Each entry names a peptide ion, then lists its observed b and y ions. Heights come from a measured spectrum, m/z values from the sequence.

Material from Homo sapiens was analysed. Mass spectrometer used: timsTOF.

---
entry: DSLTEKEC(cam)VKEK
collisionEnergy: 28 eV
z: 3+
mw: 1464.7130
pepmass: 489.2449
mzs: [404.2504,460.7471,503.3188,525.2684,575.7922,632.3343,660.3110,663.3494,792.3920,920.4870]
intensities: [34,24,33,38,100,34,21,27,22,28]
assignment: ["y3+","y7++","y4+","y8++","y9++","y10++","b11++","y5+","y6+","y7+"]

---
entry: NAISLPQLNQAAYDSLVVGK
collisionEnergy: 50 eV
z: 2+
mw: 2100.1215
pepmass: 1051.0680
mzs: [299.1714,303.2027,386.2034,499.2875,602.3872,717.4141,880.4775,1150.6102,1264.6532,1602.8486]
intensities: [99,78,100,81,42,56,33,93,53,66]
assignment: ["b3+","y3+","b4+","b5+","y6+","y7+","y8+","y11+","y12+","y15+"]

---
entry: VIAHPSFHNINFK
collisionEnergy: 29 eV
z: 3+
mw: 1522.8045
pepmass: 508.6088
mzs: [213.1598,294.1812,408.2242,421.2558,503.7589,521.3082,552.2853,605.3406,620.8147,635.3511,656.3333,712.8753,752.4090,919.4785,1006.5105,1103.5632]
intensities: [44,49,100,61,50,92,95,38,48,22,69,42,35,26,20,37]
assignment: ["b2+","y2+","y3+","b4+","y8++","y4+","y9++","b6+","y10++","y5+","y11++","y12++","b7+","y7+","y8+","y9+"]

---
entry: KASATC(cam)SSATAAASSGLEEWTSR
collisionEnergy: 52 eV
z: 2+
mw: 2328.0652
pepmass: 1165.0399
mzs: [549.2780,807.3632,1036.4728,1107.5099,1178.5470,1222.5698]
intensities: [100,78,78,86,63,89]
assignment: ["y4+","y6+","b11+","b12+","b13+","y11+"]

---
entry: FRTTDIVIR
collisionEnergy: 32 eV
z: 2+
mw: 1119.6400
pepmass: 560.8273
mzs: [304.1768,387.2714,405.2245,506.2722,615.3824,716.4301,734.3832,817.4778,973.5789]
intensities: [24,32,39,49,47,100,31,84,4]
assignment: ["b2+","y3+","b3+","b4+","y5+","y6+","b6+","y7+","y8+"]

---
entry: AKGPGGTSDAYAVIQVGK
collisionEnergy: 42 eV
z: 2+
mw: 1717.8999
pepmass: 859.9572
mzs: [431.2613,468.2565,544.3453,643.4138,771.3632,877.5142,1076.5007,1150.6102,1251.6580]
intensities: [100,40,43,55,83,8,19,26,48]
assignment: ["y4+","b6+","y5+","y6+","b9+","y8+","b12+","y11+","y12+"]

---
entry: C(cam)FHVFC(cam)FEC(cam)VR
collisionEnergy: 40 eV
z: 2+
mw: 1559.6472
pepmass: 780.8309
mzs: [274.1874,434.2180,445.1653,544.2336,563.2606,691.3021,710.3290,851.3327,870.3597,1017.4281,1116.4965,1253.5554,1287.4744]
intensities: [5,36,92,48,49,53,45,25,34,100,46,34,15]
assignment: ["y2+","y3+","b3+","b4+","y4+","b5+","y5+","b6+","y6+","y7+","y8+","y9+","b9+"]

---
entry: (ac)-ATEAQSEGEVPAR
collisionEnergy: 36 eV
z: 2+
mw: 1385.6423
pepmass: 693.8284
mzs: [343.2088,344.1452,628.3413,757.3839,844.4159,972.4745,1043.5116]
intensities: [100,90,52,73,38,88,73]
assignment: ["y3+","b3+","y6+","y7+","y8+","y9+","y10+"]

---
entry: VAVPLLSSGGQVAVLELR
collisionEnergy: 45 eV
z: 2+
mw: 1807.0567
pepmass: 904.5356
mzs: [288.2030,367.2340,417.2456,480.3181,530.3297,593.4021,629.3981,700.4352,799.5036,824.4876,927.5622,984.5837,1009.5677,1041.6051,1128.6372,1179.6732,1215.6692,1278.7416,1328.7533,1391.8257,1538.8900]
intensities: [89,45,67,100,86,19,56,43,55,40,95,42,44,89,30,26,83,54,20,52,33]
assignment: ["y2+","b4+","y3+","b5+","y4+","b6+","y5+","y6+","y7+","b9+","y8+","y9+","b11+","y10+","y11+","b13+","y12+","b14+","y13+","b15+","y15+"]

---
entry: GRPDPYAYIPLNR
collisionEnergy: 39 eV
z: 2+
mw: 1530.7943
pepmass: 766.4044
mzs: [402.2459,426.2096,499.2987,612.3828,686.3256,757.3628,775.4461,846.4832,920.4261,1033.5101,1106.5994,1318.6790]
intensities: [100,77,44,36,67,38,36,48,28,41,53,13]
assignment: ["y3+","b4+","y4+","y5+","b6+","b7+","y6+","y7+","b8+","b9+","y9+","y11+"]

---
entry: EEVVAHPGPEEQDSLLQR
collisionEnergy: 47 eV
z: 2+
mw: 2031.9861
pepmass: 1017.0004
mzs: [457.2293,616.3777,665.3253,762.3781,1368.6754]
intensities: [100,51,82,59,41]
assignment: ["b4+","y5+","b6+","b7+","y12+"]